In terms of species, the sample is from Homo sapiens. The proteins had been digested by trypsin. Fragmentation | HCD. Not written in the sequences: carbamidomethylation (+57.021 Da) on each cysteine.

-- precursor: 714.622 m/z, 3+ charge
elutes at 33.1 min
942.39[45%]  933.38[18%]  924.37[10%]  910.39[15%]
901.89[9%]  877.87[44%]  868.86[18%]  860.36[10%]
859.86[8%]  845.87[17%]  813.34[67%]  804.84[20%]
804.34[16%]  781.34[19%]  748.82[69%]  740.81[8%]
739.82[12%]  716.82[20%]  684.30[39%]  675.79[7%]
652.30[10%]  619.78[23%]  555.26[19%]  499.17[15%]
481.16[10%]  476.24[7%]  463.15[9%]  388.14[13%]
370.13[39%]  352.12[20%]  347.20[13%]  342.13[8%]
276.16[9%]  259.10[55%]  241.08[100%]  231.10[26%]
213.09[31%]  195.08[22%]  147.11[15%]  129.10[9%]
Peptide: EEEEEEEENRM[+15.9949]SEEAEK
Est. probability: 99%
Runners-up: none close
Molecular formula: C82H128N22O43S
Explained intensity: 84%
Organism: Homo sapiens
Precursor neutral mass: 2140.844 Da
Annotated peaks:
| m/z | ion |
|---|---|
| 147.11 | y1 |
| 276.16 | y2 |
| 347.20 | y3 |
| 476.24 | y4 |
| 555.26 | y9^2+ |
| 619.78 | y10^2+ |
| 684.30 | y11^2+ |
| 748.82 | y12^2+ |
| 813.34 | y13^2+ |
| 877.87 | y14^2+ |
| 942.39 | y15^2+ |
| 259.10 | b2 |
| 388.14 | b3 |
| 129.10 | y1-H2O |
| 652.30 | y11-CH4SO^2+ |
| 675.79 | y11-NH3^2+ |
| 716.82 | y12-CH4SO^2+ |
| 739.82 | y12-H2O^2+ |
| 781.34 | y13-CH4SO^2+ |
| 804.34 | y13-H2O^2+ |
| 845.87 | y14-CH4SO^2+ |
| 868.86 | y14-H2O^2+ |
| 910.39 | y15-CH4SO^2+ |
| 933.38 | y15-H2O^2+ |
| 241.08 | b2-H2O |
| 370.13 | b3-H2O |
| 499.17 | b4-H2O |
| 231.10 | a2 |
| 804.84 | y13-H2O^2+ 13C |